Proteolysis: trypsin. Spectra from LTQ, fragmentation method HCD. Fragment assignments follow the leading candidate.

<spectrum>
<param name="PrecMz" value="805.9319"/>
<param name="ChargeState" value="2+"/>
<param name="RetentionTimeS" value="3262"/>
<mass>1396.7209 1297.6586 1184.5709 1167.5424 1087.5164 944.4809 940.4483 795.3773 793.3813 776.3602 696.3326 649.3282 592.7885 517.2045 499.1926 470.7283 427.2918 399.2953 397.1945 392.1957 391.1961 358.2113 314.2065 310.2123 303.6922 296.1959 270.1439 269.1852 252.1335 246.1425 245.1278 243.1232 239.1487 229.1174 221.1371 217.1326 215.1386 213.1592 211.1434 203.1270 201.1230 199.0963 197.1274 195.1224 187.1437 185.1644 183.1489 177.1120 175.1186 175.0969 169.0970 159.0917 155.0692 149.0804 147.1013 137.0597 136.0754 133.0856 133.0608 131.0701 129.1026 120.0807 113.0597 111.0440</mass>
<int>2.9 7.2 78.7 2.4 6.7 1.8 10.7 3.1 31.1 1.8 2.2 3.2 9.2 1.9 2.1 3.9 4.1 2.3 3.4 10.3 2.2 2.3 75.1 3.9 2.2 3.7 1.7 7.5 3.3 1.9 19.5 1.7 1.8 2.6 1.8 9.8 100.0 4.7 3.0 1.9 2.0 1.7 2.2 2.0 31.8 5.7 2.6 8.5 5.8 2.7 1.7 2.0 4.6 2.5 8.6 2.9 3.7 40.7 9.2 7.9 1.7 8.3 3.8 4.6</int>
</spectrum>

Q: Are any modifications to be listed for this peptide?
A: Modifications to report: none.

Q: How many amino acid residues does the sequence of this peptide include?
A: 14 residues.

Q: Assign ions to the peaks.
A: imm(F) = 120.08, y1 = 175.12, LP-CO internal = 183.15, LV-CO internal = 185.16, a2 = 187.14, b2-H2O = 197.13, LP internal = 211.14, LV internal = 213.16, b2 = 215.14, PF-CO internal = 217.13, PF internal = 245.13, b3-H2O = 296.20, VLP internal = 310.21, b3 = 314.21, LPF internal = 358.21, PFF internal = 392.20, y7^2 = 397.19, a4 = 399.30, b4 = 427.29, y8^2 = 470.73, y10^2 = 592.79, y11^2 = 649.33, y6 = 696.33, y7-NH3 = 776.36, y7 = 793.38, y8 = 940.45, y9 = 1087.52, y10-NH3 = 1167.54, y10 = 1184.57, y11 = 1297.66, y12 = 1396.72

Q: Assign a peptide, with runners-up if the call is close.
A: {"TLVLPFFPTGSFER": "very high, 99%"}

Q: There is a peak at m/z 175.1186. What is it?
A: For m/z 175.1186, the assignment is y1: the last residue (R), charge 1+.

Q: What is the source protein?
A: Ribose-phosphate pyrophosphokinase 4 (PRS4, Q680A5), residues 111 to 124.

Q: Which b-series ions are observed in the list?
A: b2, b3 and b4.